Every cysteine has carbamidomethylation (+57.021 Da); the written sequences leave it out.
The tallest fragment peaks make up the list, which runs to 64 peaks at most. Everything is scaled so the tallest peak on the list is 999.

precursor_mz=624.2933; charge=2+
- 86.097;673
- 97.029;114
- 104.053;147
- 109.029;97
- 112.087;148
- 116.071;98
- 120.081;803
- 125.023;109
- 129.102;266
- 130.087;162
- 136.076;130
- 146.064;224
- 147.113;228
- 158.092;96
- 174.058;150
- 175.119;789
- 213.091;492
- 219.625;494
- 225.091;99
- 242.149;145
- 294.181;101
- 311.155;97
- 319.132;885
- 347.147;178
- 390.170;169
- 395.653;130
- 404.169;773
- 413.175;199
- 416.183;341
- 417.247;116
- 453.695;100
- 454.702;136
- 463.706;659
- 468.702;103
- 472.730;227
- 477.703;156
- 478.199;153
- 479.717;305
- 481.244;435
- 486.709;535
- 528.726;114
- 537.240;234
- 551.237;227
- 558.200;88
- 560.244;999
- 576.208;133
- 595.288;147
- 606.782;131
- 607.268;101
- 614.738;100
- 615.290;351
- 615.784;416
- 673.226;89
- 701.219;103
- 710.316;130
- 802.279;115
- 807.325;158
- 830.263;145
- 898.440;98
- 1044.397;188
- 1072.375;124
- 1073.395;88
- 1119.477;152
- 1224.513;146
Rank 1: AGLALNDNFFK, carrying a potassium ion in place of a proton (+37.956 Da) at an undetermined site [0.35]; alternatively none of these [0.65]
Precursor neutral mass: 1246.572 Da
Ion assignments: y1 +K (147.113), y2 +F (294.181), b3 +AGL (242.149), b8 (807.325), y1-H2O (129.102), y1-NH3 (130.087), prec-H2O++ (615.290), prec-NH3++ (615.784), L/I immonium (86.097), F immonium (120.081)

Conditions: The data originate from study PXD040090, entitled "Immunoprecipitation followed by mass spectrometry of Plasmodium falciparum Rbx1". The sample was prepared from Plasmodium falciparum 3D7. Recorded for this sample: treatment: Myc-Trap immunoprecipitation; extract: anti-Myc immunoprecipitate eluate. The proteins had been digested by trypsin. Instrument and fragmentation method: Q Exactive HF, HCD.